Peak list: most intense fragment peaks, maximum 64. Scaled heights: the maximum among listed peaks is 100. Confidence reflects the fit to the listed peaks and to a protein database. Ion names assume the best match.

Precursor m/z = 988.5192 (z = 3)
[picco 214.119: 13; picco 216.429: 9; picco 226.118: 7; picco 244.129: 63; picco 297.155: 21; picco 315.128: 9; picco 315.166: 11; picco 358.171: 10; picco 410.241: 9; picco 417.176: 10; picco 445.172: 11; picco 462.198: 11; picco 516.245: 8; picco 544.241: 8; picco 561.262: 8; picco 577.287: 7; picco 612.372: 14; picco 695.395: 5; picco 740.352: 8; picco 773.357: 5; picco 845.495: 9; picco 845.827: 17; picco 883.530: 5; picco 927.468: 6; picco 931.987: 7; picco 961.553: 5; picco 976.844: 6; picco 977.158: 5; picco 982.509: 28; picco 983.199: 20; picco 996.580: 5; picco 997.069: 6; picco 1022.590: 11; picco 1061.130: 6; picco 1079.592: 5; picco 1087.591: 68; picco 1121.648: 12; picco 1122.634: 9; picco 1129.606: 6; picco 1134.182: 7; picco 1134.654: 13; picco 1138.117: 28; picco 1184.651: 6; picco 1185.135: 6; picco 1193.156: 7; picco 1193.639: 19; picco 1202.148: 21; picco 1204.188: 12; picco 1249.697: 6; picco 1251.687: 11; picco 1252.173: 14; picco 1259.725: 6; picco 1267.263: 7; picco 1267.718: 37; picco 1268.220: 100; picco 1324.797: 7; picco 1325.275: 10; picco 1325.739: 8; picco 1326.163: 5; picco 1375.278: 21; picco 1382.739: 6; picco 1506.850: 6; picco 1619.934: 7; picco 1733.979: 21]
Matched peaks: y20++ 1087.59; y18++ 982.51; y21++ 1138.12; y22++ 1202.15; y22-NH3++ 1193.64; b4-NH3+ 445.17; b4+ 462.20; y23++ 1251.69; b3+ 315.13; b5-NH3+ 544.24; b5+ 561.26; y6+ 740.35; y5+ 577.29; y17++ 931.99; y22-H2O++ 1193.16; y25++ 1382.74; y21-NH3++ 1129.61; b22-H2O++ 1185.14; b7-NH3+ 773.36
Call: QADFVQTPITGIFGGHIRSVVYQQSSK, 0.90
Chemical formula: C133H207N37O40; Share of listed intensity explained: 31%; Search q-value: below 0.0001; Measured neutral mass: 2962.536 Da; Order not fixed by the main ion series: Q1-A2, P8-I9, G11-V21, Q23-K27

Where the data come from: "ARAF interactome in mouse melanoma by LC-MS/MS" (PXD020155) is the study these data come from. The material is from Mus musculus. Protein digestion was performed with trypsin. Tandem mass spectra were obtained on Q Exactive HF-X by means of HCD fragmentation.